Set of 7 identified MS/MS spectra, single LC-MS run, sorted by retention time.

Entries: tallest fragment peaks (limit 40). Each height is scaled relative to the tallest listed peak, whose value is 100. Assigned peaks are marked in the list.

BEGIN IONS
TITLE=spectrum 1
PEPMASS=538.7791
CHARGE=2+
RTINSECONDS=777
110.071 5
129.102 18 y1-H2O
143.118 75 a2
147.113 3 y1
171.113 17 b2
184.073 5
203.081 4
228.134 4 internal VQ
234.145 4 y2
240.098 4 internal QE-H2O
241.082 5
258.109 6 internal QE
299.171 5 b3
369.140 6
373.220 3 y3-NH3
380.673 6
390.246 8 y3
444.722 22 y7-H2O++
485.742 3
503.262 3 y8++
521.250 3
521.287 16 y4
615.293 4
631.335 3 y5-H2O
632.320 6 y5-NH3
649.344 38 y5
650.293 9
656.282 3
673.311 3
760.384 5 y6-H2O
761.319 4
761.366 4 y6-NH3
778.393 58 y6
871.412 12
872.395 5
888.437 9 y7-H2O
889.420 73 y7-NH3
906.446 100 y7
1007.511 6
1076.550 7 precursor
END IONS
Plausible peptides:
* AVQEQMRSK | confident, 99%
Theoretical neutral mass: 1075.5444 Da; Error: -0.7 ppm

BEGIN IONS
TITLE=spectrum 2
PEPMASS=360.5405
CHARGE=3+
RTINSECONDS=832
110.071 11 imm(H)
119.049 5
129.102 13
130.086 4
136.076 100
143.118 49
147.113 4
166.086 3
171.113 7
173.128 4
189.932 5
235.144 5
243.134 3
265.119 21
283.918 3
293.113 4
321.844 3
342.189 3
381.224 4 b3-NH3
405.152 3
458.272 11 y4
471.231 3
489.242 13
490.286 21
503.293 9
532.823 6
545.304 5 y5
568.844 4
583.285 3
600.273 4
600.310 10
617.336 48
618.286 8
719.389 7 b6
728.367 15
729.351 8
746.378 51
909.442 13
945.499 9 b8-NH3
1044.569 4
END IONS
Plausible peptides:
* QLRHSPRSV | probable, 90%
Theoretical neutral mass: 1078.5996 Da; Error: +0.1 ppm
Probable second peptide in the scan: AVYENAREK (3+, m/z 360.52): y1 at 147.11, b2 at 171.11, y4 at 503.29, y5 at 617.34, y6 at 746.38, y7 at 909.44

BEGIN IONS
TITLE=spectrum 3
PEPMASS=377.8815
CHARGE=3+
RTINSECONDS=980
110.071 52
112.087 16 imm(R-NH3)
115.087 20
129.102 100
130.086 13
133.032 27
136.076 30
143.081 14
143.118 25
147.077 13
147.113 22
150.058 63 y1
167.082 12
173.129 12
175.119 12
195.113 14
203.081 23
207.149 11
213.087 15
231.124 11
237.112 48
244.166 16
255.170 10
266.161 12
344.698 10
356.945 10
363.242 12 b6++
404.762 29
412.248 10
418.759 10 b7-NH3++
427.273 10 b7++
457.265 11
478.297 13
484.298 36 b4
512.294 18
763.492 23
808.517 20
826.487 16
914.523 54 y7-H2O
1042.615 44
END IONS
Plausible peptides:
* AQRKKLQEM | confident, 99%
Theoretical neutral mass: 1130.6230 Da; Error: -0.3 ppm

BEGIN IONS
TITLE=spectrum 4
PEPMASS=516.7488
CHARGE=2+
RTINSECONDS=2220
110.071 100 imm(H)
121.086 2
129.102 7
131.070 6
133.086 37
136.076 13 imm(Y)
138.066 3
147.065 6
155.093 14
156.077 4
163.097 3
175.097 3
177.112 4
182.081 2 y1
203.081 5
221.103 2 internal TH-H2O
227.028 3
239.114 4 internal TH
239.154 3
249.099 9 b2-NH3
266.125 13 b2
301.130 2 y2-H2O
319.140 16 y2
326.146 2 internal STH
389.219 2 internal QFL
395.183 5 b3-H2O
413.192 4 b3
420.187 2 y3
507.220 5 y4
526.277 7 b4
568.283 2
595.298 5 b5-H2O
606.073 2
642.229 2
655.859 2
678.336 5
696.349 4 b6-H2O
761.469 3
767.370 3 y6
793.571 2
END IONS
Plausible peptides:
* HQFLSTHY | confident, 99%
Theoretical neutral mass: 1031.4825 Da; Error: +0.5 ppm

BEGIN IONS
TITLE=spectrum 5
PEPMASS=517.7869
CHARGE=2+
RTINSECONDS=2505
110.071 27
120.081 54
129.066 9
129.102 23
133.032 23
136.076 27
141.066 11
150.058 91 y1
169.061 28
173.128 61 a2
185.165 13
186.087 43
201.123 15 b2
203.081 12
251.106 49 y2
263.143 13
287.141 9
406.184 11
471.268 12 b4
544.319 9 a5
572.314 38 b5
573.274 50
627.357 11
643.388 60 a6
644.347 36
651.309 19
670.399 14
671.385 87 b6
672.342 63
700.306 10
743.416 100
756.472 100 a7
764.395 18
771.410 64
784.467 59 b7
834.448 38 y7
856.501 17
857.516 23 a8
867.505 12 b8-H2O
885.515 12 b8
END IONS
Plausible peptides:
* TVNRTVITM | confident, 99%
Theoretical neutral mass: 1033.5590 Da; Error: +0.2 ppm

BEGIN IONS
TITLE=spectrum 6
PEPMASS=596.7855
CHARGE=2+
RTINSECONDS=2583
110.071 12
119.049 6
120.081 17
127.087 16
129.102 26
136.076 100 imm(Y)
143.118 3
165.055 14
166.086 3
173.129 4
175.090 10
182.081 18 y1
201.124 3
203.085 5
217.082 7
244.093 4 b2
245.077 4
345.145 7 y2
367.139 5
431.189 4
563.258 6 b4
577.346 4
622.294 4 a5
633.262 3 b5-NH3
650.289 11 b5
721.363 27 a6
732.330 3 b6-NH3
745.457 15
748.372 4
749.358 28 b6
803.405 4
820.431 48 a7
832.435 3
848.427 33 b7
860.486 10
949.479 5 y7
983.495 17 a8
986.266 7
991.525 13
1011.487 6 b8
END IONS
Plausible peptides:
* NEYRSVVYY | confident, 99%
Theoretical neutral mass: 1191.5560 Da; Error: +0.3 ppm

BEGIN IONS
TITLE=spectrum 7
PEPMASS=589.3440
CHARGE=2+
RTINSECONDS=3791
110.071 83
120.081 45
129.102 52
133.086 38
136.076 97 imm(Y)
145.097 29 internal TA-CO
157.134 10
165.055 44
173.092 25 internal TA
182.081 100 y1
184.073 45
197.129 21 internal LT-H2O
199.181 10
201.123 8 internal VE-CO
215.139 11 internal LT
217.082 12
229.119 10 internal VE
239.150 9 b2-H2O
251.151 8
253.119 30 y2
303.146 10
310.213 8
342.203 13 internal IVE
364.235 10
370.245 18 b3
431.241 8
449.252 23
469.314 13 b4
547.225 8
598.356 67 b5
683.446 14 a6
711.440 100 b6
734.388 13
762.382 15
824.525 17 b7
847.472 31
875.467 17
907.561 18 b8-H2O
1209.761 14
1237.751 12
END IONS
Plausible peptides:
* KQIVEILTAY | confident, 99%
Theoretical neutral mass: 1176.6754 Da; Error: -1.7 ppm

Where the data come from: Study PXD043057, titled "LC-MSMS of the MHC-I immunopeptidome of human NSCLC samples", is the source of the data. The sample was obtained from Homo sapiens. The sample: material: lung tumor tissue; clinical group: non-small cell lung carcinoma; extract: MHC class I immunoprecipitation (W6/32), eluted peptides. The peptides were not produced by a protease digestion step. Mass spectrometer used: orbitrap.